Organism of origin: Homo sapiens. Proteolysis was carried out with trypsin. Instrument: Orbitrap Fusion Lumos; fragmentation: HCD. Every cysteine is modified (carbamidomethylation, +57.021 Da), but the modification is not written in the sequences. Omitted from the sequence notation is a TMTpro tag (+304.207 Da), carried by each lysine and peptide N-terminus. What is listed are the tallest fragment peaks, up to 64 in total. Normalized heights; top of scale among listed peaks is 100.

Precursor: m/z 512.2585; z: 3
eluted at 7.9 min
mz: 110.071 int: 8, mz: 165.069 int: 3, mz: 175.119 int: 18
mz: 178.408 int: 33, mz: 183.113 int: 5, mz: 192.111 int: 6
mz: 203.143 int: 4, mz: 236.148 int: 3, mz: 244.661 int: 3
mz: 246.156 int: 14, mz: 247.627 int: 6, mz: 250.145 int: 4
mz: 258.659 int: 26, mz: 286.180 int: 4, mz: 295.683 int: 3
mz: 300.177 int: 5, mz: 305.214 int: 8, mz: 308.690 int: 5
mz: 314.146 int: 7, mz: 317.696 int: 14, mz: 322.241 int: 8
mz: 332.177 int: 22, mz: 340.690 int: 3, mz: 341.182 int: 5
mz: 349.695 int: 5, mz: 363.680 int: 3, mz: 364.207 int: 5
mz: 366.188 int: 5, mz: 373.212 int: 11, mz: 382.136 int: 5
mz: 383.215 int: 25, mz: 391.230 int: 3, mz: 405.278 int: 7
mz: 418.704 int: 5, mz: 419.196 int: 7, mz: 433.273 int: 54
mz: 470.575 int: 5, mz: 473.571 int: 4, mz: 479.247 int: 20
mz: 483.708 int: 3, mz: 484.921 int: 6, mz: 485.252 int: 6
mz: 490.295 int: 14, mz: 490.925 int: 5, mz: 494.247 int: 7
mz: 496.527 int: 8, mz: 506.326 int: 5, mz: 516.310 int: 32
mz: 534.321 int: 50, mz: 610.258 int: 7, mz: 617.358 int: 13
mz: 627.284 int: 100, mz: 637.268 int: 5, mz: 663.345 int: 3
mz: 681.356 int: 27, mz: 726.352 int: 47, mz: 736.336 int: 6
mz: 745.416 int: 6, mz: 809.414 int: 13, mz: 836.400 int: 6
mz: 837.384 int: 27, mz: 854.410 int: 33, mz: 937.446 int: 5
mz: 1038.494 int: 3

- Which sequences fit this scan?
    QTM[Oxidation]QVDEHAR: near certain

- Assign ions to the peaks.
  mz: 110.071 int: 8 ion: imm(H), mz: 165.069 int: 3 ion: ?, mz: 175.119 int: 18 ion: y1
mz: 178.408 int: 33 ion: ?, mz: 183.113 int: 5 ion: ?, mz: 192.111 int: 6 ion: y3^2
mz: 203.143 int: 4 ion: ?, mz: 236.148 int: 3 ion: ?, mz: 244.661 int: 3 ion: ?
mz: 246.156 int: 14 ion: y2, mz: 247.627 int: 6 ion: y4-18^2, mz: 250.145 int: 4 ion: ?
mz: 258.659 int: 26 ion: ?, mz: 286.180 int: 4 ion: ?, mz: 295.683 int: 3 ion: ?
mz: 300.177 int: 5 ion: ?, mz: 305.214 int: 8 ion: whole tag, mz: 308.690 int: 5 ion: ?
mz: 314.146 int: 7 ion: y5^2, mz: 317.696 int: 14 ion: ?, mz: 322.241 int: 8 ion: ?
mz: 332.177 int: 22 ion: ?, mz: 340.690 int: 3 ion: ?, mz: 341.182 int: 5 ion: ?
mz: 349.695 int: 5 ion: ?, mz: 363.680 int: 3 ion: y6^2, mz: 364.207 int: 5 ion: ?
mz: 366.188 int: 5 ion: y3-17, mz: 373.212 int: 11 ion: ?, mz: 382.136 int: 5 ion: internal-DEH
mz: 383.215 int: 25 ion: y3, mz: 391.230 int: 3 ion: ?, mz: 405.278 int: 7 ion: a1
mz: 418.704 int: 5 ion: y7-18^2, mz: 419.196 int: 7 ion: y7-17^2, mz: 433.273 int: 54 ion: b1
mz: 470.575 int: 5 ion: ?, mz: 473.571 int: 4 ion: ?, mz: 479.247 int: 20 ion: ?
mz: 483.708 int: 3 ion: ?, mz: 484.921 int: 6 ion: ?, mz: 485.252 int: 6 ion: ?
mz: 490.295 int: 14 ion: ?, mz: 490.925 int: 5 ion: prec-64^3, mz: 494.247 int: 7 ion: y4-18
mz: 496.527 int: 8 ion: ?, mz: 506.326 int: 5 ion: a2, mz: 516.310 int: 32 ion: b2-18
mz: 534.321 int: 50 ion: b2, mz: 610.258 int: 7 ion: y5-17, mz: 617.358 int: 13 ion: b3-64
mz: 627.284 int: 100 ion: y5, mz: 637.268 int: 5 ion: ?, mz: 663.345 int: 3 ion: b3-18
mz: 681.356 int: 27 ion: b3, mz: 726.352 int: 47 ion: y6, mz: 736.336 int: 6 ion: ?
mz: 745.416 int: 6 ion: b4-64, mz: 809.414 int: 13 ion: b4, mz: 836.400 int: 6 ion: y7-18
mz: 837.384 int: 27 ion: y7-17, mz: 854.410 int: 33 ion: y7, mz: 937.446 int: 5 ion: y8-64
mz: 1038.494 int: 3 ion: y9-64

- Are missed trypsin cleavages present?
  Missed cleavages: none.

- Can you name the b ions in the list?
  b1, b2, b3 and b4.